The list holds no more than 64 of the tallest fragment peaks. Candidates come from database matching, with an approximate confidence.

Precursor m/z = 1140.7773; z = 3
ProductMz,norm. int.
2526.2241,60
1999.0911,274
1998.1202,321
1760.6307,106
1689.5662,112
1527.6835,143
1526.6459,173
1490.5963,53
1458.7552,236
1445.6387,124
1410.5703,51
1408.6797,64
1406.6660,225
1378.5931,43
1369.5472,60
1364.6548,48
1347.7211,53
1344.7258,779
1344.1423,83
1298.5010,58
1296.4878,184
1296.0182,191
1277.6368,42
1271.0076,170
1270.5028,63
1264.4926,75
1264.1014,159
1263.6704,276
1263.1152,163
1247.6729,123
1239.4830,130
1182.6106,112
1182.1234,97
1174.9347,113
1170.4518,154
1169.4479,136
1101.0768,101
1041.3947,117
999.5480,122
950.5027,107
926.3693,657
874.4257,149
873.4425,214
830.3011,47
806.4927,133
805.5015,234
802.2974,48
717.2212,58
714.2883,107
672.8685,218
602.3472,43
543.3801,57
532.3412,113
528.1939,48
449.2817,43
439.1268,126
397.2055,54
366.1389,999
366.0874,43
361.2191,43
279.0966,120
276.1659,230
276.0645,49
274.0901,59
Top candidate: YDYC[Carbamidomethyl]DILEC[Carbamidomethyl]EEEC[Carbamidomethyl]M[Oxidation]HC[Carbamidomethyl]SGENYDGKISK
Assignment confidence: 0.40
Other candidates: other [0.60]
Peak annotations:
| m/z | ion |
|---|---|
| 532.3412 | y5 |
| 1174.9347 | y19(2+) |
| 1239.4830 | y20(2+) |
| 1296.0182 | y21(2+) |
| 279.0966 | b2 |
| 717.2212 | b5 |
| 830.3011 | b6 |
| 397.2055 | y7-17(2+) |

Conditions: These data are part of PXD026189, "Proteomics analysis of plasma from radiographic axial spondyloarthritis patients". Organism: Homo sapiens. Experimental condition: material: depleted plasma; treatment: adalimumab; clinical group: axial spondyloarthritis, non-responder. The proteins underwent trypsin digestion. The instrument was Q Exactive HF.